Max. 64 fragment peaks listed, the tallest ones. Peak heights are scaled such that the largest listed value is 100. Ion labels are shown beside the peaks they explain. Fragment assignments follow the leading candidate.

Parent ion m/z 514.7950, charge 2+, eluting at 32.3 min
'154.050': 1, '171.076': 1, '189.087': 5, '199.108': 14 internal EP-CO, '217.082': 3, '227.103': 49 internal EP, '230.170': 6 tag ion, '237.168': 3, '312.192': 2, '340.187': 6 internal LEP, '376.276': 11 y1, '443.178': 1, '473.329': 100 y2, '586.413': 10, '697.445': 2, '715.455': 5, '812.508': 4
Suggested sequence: SLEPEPK(tmt) (very weak)

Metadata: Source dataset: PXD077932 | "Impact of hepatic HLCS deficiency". This sample is of Mus musculus origin. Recorded for this sample: run type: fraction series; material: liver; genotype: Hlcs floxed; time: 24 h fasted; tmt mix: eGFP-injected control and iCre-injected Hlcs liver knockout; fraction: 13. The protease here was trypsin. Which instrument and fragmentation? Orbitrap Fusion Lumos and HCD.